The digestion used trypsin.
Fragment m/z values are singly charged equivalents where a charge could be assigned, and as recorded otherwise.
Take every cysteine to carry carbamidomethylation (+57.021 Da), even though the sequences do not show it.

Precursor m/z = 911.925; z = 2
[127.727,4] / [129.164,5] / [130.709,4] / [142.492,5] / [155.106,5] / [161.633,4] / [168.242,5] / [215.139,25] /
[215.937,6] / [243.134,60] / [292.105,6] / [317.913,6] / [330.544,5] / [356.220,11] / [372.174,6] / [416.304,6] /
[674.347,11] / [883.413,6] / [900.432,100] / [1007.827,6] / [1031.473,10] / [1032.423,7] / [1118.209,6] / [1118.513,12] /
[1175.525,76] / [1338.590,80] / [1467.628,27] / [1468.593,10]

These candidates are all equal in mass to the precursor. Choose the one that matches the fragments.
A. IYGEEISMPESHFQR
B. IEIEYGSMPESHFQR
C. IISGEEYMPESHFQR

Answer: B, IEIEYGSMPESHFQR. Matched fragment ions of the b and y series: 4 for A, 8 for B and 3 for C.

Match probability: 0.99
Peak assignments: a2 215.139; b2 243.134; b3 356.220; int EIE 372.174; y7-NH3 883.413; y7 900.432; y8 1031.473; y9 1118.513; y10 1175.525; y11 1338.590; y12 1467.628